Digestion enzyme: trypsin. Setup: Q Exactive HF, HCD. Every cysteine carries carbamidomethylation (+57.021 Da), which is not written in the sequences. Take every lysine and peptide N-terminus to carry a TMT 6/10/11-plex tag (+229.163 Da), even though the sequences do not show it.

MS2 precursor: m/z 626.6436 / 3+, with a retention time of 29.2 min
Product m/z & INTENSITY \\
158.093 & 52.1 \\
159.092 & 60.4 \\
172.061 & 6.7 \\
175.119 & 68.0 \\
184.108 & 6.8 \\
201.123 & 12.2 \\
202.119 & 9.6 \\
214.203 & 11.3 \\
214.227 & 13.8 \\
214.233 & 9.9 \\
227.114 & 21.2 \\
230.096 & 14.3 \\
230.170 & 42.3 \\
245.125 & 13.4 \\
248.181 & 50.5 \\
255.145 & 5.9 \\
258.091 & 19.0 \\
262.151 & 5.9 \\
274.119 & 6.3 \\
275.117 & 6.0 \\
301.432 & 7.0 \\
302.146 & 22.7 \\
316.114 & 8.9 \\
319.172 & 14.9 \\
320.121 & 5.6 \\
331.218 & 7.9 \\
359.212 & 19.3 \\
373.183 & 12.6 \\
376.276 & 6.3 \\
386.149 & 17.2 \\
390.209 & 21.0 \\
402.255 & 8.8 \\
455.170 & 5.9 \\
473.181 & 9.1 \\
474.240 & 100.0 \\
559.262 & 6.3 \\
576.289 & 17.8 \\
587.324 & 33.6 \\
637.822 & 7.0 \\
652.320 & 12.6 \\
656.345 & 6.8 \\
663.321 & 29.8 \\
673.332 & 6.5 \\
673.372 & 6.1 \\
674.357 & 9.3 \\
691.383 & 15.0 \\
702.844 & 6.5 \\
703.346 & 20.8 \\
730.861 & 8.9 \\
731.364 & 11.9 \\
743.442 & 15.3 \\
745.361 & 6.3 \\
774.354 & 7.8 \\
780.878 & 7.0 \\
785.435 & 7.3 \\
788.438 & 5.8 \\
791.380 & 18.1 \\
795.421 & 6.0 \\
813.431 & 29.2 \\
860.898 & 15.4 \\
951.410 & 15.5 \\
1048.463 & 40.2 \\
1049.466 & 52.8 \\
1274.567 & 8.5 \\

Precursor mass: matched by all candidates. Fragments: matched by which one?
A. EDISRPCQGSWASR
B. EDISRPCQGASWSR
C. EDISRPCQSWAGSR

C; EDISRPCQSWAGSR.

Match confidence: 99%
Fragment matches:
* 158.093 = y1-NH3
* 159.092 = W immonium
* 175.119 = y1
* 201.123 = internal-IS
* 230.096 = internal-PC-CO
* 230.170 = cleaved tag
* 245.125 = y2-NH3
* 258.091 = internal-PC
* 262.151 = y2
* 274.119 = internal-SW
* 302.146 = y3-NH3
* 319.172 = y3
* 331.218 = a1
* 359.212 = b1
* 373.183 = y4-NH3
* 386.149 = internal-PCQ
* 390.209 = y4
* 473.181 = internal-PCQS
* 474.240 = b2
* 559.262 = y5-NH3
* 576.289 = y5
* 587.324 = b3
* 656.345 = b4-H2O
* 663.321 = y6
* 674.357 = b4
* 702.844 = y12(2+)
* 774.354 = y7-NH3
* 791.380 = y7
* 813.431 = b5-NH3
* 951.410 = y8
* 1048.463 = y9
* 1049.466 = y9 isotope
* 1274.567 = y11-NH3